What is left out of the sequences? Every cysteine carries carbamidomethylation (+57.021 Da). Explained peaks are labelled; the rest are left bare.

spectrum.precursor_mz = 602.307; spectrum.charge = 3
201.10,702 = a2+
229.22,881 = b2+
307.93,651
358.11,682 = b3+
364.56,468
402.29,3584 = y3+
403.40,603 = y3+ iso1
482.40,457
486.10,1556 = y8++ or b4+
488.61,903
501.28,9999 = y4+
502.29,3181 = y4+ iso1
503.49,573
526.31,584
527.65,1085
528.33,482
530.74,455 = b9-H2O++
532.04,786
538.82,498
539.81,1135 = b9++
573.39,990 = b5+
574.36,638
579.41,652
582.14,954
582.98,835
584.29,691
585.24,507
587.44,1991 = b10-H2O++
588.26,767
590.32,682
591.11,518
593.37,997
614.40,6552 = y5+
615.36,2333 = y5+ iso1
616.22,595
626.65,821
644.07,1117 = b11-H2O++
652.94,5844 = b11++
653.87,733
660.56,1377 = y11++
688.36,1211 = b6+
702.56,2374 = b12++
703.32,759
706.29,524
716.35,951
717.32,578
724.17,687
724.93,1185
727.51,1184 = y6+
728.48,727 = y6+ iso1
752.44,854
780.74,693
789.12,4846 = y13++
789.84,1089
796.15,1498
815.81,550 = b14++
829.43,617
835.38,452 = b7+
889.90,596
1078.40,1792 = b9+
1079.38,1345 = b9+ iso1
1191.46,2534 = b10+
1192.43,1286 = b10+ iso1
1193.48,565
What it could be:
* DIEQSDFDQLLVNLR | firm
Modifications: none
Theoretical neutral mass: 1803.9003 Da
Matched intensity: 70%
Cleavages seen: 11 of 14
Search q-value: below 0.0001

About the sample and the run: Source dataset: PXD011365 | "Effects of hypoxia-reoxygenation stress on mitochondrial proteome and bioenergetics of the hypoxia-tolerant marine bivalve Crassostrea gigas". Species sampled: Magallana gigas. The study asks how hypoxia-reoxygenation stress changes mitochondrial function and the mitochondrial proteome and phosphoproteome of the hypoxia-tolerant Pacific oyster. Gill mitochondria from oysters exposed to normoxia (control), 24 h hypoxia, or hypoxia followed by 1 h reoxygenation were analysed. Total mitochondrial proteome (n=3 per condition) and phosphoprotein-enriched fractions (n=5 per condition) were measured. Experimental condition: material: gill mitochondria; extract: phosphoprotein-enriched mitochondrial proteins. Enzyme used for proteolysis: trypsin. Expect fragment mass errors of up to 0.5 m/z.